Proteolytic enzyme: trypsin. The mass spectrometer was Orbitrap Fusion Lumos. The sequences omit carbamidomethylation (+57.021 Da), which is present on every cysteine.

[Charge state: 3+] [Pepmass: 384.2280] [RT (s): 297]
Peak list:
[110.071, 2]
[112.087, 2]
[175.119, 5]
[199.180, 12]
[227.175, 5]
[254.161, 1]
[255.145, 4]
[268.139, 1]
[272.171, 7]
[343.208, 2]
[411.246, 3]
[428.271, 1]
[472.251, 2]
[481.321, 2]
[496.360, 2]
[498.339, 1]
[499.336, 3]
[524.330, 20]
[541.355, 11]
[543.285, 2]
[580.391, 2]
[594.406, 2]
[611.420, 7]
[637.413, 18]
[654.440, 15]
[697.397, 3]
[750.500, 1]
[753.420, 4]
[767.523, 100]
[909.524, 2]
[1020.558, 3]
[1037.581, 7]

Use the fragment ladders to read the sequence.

Taking the precursor at m/z 384.2280 with its charge of 3+, we get a neutral mass of 1149.662 Da.

Starting from water plus a proton (19.018), the y series reads from the C-terminus:
y1 175.119: +156.101 = R
y2 272.171: +97.052 = P
y3 343.208: +71.037 = A
y4 472.251: +129.043 = E
y5 543.285: +71.034 = A
y7 753.420: +210.135 = a gap consistent with L/I + P
y8 909.524: +156.104 = R
y9 1037.581: +128.057 = Q
Whole peptide (MH+) minus the last y ion: 113.09 = L/I

These steps get as far as LQR[210.135]AEAPR, leaving the gaps open. Leu and Ile weigh the same, so both are written L.

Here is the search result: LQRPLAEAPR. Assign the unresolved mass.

The gap of 210.135 is PL, calculated 210.137.
The peptide's calculated mass is 1149.662 Da.

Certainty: 0.99
Annotation:
mz,ion
112.087,R-NH3 immonium
175.119,y1
254.161,y2-H2O
255.145,y2-NH3
272.171,y2
343.208,y3
472.251,y4
543.285,y5
753.420,y7
909.524,y8
1020.558,y9-NH3
1037.581,y9